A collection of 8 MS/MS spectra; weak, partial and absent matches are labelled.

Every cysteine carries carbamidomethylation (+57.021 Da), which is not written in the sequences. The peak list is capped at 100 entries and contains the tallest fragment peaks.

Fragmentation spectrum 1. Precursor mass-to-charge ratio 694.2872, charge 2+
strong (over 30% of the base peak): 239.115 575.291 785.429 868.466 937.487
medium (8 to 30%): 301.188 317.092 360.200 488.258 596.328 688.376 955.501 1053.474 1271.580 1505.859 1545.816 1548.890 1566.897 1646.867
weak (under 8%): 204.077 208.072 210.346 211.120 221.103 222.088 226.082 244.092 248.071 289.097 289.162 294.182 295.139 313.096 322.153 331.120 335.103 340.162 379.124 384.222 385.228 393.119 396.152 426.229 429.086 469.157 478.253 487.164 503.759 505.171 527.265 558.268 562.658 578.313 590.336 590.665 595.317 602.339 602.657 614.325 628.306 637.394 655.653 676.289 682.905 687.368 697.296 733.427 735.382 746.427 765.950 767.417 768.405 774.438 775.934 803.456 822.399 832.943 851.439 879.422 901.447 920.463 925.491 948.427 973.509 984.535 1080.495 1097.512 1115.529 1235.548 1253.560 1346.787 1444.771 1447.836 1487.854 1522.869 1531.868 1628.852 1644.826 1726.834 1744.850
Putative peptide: SSCST[Phospho]PLSQANR
Reliability: 0.99
Fragment matches: internal SC at 248.071, y2 at 289.162, b3-H2O at 317.092, b3 at 335.103, y3 at 360.200, internal CST[Phospho] at 429.086, y9-H3PO4²⁺ at 478.253, y4 at 488.258, b5-H3PO4 at 505.171, y5-NH3 at 558.268, y5 at 575.291, y6 at 688.376, y7-H2O at 767.417, y7-NH3 at 768.405, y7 at 785.429, y8-H3PO4 at 868.466, y8-H2O at 948.427, y9-H3PO4 at 955.501, y9 at 1053.474, y10-H3PO4 at 1115.529

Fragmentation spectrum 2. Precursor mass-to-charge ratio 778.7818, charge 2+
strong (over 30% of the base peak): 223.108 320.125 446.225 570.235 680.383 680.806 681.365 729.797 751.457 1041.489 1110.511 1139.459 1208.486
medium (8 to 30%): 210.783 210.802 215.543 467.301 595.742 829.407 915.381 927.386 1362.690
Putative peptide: SYS[Phospho]PDGKES[Phospho]PSDK
Reliability: 0.85
Other contenders: S[Phospho]YSPDGKES[Phospho]PSDK, probability 0.05
The peaks do not settle the modification site.
Fragment matches (best match): a2 at 223.108, b3-H3PO4 at 320.125, y4 at 446.225, y10²⁺ at 570.235, precursor-H3PO4²⁺ at 729.797, y8-H3PO4 at 829.407, y8 at 927.386, y10-H3PO4 at 1041.489, y10 at 1139.459, y11-H3PO4 at 1208.486

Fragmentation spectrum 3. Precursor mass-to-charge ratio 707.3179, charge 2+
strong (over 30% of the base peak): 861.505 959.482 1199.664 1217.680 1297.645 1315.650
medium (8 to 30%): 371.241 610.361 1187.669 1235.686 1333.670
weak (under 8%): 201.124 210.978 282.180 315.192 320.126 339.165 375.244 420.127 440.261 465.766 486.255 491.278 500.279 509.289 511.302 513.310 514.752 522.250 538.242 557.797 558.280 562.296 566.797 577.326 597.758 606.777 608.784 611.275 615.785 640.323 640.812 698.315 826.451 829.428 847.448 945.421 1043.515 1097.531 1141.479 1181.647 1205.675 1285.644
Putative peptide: LSSS[Phospho]PPRAS[Phospho]PVR
Reliability: 0.95
Fragment matches: b2 at 201.124, y3 at 371.241, y4-H3PO4 at 440.261, y5-H3PO4 at 511.302, y9-H3PO4²⁺ at 514.752, y4 at 538.242, y10-H3PO4²⁺ at 558.280, precursor-H2O²⁺ at 698.315, y8-H3PO4 at 861.505, b9-H3PO4 at 945.421, y8 at 959.482

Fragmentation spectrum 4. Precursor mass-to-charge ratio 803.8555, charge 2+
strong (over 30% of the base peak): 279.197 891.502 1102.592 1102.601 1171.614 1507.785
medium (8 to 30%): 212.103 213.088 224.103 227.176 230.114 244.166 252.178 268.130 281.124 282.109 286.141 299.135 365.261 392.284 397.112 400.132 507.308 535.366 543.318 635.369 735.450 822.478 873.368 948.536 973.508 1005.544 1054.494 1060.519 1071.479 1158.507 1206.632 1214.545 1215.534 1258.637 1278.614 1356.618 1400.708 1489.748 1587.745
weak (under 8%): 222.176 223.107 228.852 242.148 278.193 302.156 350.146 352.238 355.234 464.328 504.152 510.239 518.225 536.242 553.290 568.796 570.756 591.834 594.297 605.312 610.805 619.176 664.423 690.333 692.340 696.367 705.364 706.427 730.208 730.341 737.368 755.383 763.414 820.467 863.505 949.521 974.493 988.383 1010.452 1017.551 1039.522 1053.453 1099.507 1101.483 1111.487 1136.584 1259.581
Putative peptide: YSPTSPTYS[Phospho]PTTPK
Reliability: 0.80
Other contenders: YSPTSPTYSPTT[Phospho]PK, probability 0.05
The peaks do not settle the modification site.
Fragment matches (best match): a2 at 223.107, y2 at 244.166, b5-H2O at 518.225, b5 at 536.242, y5 at 543.318, y10-H2O²⁺ at 570.756, y7 at 873.368, y9-H3PO4 at 973.508, y9-H2O at 1053.453, y10-H3PO4 at 1060.519, y9 at 1071.479, y10 at 1158.507, y12-H3PO4 at 1258.637, y12 at 1356.618

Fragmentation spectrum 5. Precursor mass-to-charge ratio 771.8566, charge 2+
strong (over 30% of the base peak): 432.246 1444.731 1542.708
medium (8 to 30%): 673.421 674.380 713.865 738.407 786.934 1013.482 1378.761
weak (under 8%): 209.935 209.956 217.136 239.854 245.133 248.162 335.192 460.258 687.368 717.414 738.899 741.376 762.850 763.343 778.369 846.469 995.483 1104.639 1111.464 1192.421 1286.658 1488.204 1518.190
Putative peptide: TGNS[Phospho]EKETALPSTK
Reliability: 0.75
Other contenders: T[Phospho]GNSEKETALPSTK, probability 0.10
The peaks do not settle the modification site.
Fragment matches (best match): y2 at 248.162, y3 at 335.192, y4 at 432.246, y7 at 717.414, precursor-H2O²⁺ at 762.850, precursor-NH3²⁺ at 763.343, y8 at 846.469, b10-H3PO4 at 1013.482, b10 at 1111.464, y12-H3PO4 at 1286.658, precursor at 1542.708

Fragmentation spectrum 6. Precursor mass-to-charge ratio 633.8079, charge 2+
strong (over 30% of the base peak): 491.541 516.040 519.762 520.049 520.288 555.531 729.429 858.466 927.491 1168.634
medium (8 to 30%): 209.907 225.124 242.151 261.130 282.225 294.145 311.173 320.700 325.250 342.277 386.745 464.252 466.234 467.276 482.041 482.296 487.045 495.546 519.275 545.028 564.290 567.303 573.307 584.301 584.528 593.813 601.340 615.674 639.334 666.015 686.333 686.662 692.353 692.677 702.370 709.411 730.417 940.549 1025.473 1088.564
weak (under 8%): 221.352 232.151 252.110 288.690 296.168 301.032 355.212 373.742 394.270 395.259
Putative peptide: LQS[Phospho]EPESIRK
Reliability: 0.90
Fragment matches: b2-NH3 at 225.124, b2 at 242.151, b3-H3PO4 at 311.173, y8-H3PO4²⁺ at 464.252, y6 at 729.429, y7 at 858.466, y8-H3PO4 at 927.491, y8 at 1025.473

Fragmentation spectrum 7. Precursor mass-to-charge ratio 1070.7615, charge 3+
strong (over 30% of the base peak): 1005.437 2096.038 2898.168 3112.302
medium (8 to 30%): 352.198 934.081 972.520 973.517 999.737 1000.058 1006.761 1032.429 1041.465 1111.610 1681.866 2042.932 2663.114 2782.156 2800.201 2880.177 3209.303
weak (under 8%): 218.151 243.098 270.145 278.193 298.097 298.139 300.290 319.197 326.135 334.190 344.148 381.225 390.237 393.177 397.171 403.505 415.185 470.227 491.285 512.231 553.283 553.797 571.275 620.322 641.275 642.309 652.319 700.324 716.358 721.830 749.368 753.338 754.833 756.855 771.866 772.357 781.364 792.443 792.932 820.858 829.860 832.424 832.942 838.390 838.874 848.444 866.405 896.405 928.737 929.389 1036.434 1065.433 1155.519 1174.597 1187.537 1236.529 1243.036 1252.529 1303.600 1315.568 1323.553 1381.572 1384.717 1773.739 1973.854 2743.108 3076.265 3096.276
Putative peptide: TLHCEGTEINS[Phospho]DDEQES[Phospho]KEVEETATAK
Reliability: 0.99
Fragment matches: y2 at 218.151, y3 at 319.197, b3-H2O at 334.190, b3 at 352.198, y4 at 390.237, y5 at 491.285, b4 at 512.231, y10²⁺ at 553.283, y6 at 620.322, b5 at 641.275, y12-H3PO4²⁺ at 652.319, y13-H3PO4²⁺ at 716.358, y7 at 749.368, y14-H2O²⁺ at 820.858, y14²⁺ at 829.860, y15-H3PO4²⁺ at 838.390, y8 at 848.444, y18-H3PO4²⁺ at 1036.434, b9 at 1041.465, b10 at 1155.519, y11-H3PO4 at 1174.597, y22-H3PO4²⁺ at 1236.529, y15 at 1773.739, y25-H3PO4 at 2898.168

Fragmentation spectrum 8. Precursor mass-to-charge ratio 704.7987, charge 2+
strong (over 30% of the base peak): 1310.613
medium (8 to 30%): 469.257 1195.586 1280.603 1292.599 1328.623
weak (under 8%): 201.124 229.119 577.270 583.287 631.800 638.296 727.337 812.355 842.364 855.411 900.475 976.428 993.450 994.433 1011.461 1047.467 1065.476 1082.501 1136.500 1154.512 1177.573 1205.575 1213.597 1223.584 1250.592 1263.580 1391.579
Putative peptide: DLAS[Phospho]SRDDFFR
Reliability: 0.55
Other contenders: DLASS[Phospho]RDDFFR, probability 0.45
The peaks do not settle the modification site.
Fragment matches (best match): a2 at 201.124, b2 at 229.119, y3 at 469.257, b7-H3PO4 at 727.337, b8-H3PO4 at 842.364, y6 at 855.411, y8-H3PO4 at 1011.461, y9-H3PO4 at 1082.501, b10-H3PO4 at 1136.500, y10-H3PO4 at 1195.586

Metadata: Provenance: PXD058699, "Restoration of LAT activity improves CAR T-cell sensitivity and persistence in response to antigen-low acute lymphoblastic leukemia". This one is from Homo sapiens. The proteins were cleaved with trypsin. Note that the instrument was Q Exactive HF-X. Processing: isotope clusters collapsed and converted to charge 1; other peaks left as measured.